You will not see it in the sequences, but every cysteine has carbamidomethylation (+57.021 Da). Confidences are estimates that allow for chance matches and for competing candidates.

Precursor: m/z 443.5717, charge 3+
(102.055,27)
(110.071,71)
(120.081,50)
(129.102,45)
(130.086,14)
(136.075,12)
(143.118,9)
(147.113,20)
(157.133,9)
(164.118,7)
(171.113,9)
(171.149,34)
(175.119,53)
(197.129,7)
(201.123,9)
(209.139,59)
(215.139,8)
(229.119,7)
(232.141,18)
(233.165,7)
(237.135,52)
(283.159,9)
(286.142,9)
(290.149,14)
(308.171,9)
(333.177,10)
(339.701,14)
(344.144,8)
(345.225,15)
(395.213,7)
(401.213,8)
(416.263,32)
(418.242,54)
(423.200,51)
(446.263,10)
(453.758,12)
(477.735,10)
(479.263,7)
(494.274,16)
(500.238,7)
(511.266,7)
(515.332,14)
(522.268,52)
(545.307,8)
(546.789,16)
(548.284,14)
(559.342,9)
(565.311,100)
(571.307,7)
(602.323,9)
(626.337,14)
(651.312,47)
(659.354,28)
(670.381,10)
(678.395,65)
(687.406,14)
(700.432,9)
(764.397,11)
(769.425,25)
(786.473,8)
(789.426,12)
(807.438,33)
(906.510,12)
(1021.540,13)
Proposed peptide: HVADVELFKDR
P(correct): 99%
PTMs: none; Bond coverage: 9 of 10; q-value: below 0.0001; Source protein: Uncharacterized protein (TGME49_217680, S8EUV4)
Annotation: {"565.311": "y(4)", "110.071": "imm H", "678.395": "y(5)", "209.139": "a(2)", "418.242": "y(3)", "175.119": "y(1)", "237.135": "b(2)", "522.268": "b(5)", "423.200": "b(4)", "120.081": "imm F", "651.312": "b(6)", "807.438": "y(6)", "102.055": "imm E", "494.274": "a(5)", "546.789": "y(9)^2+", "290.149": "y(2)", "339.701": "y(5)^2+", "548.284": "y(4)-17", "1021.540": "y(8)", "906.510": "y(7)", "453.758": "y(7)^2+", "789.426": "y(6)-18", "764.397": "b(7)", "283.159": "y(4)^2+", "171.113": "int(VA)", "308.171": "b(3)", "286.142": "int(VAD)", "143.118": "int(VA-28)", "201.123": "int(VE-28)", "344.144": "int(DVE)", "401.213": "y(3)-17", "395.213": "y(6)-18^2+", "511.266": "y(8)^2+", "229.119": "int(VE)"}

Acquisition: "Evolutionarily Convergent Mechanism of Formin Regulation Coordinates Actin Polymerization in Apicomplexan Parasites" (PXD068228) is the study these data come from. Sample from Toxoplasma gondii ME49. Cleaved with trypsin. Measured on Orbitrap Eclipse.